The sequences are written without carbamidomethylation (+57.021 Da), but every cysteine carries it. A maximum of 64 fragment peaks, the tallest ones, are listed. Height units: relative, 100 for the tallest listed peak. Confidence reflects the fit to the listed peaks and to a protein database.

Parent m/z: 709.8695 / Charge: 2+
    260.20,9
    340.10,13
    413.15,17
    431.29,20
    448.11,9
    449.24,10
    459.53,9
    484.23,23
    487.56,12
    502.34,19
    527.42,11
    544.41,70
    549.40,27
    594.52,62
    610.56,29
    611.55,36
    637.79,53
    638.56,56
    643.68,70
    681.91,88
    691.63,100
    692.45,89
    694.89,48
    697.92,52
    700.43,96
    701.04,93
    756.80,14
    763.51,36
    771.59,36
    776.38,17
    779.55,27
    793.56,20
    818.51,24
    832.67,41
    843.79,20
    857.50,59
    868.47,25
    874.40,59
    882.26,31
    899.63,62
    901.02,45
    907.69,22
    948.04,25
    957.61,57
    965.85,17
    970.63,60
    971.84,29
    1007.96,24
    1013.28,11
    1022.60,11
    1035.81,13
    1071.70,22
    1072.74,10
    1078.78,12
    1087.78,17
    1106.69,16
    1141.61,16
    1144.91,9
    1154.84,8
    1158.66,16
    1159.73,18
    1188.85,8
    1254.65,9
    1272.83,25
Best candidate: ESMTAQQVGNIIK
Match confidence: near certain, 99%
Modifications: none
Formula: C59H103N17O21S
Precursor mass error: +0.7 ppm
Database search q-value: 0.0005
Source protein: Glycerate kinase (NWMN_2331, A0A0H3KIN2)
Residues: 15-27
Organism: Staphylococcus aureus
Measured neutral mass: 1417.724 Da
Peak annotations:
* 700.43 = prec-H2O^2+
* 544.41 = y5
* 643.68 = y6
* 899.63 = y8
* 970.63 = y9
* 857.50 = b8-H2O
* 771.59 = y7
* 1272.83 = b12 or y12-NH3
* 1071.70 = y10
* 431.29 = b4-H2O
* 502.34 = b5-H2O
* 1159.73 = b11
* 776.38 = b7
* 1141.61 = b11-H2O
* 527.42 = y5-NH3 or y10-H2O^2+
* 449.24 = b4
* 1072.74 = y10 isotope
* 1254.65 = b12-H2O
* 260.20 = y2

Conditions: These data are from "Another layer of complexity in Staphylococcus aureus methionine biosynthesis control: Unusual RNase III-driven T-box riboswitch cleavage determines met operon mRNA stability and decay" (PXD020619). Species sampled: Staphylococcus aureus subsp. aureus str. Newman. Conditions of this sample: strain: Newman; material: cells; medium: chemically defined medium without methionine; treatment: methionine addition after methionine deprivation; dose: 10 mM methionine. The proteins had been digested by trypsin. Fragment tolerance: 0.5 m/z.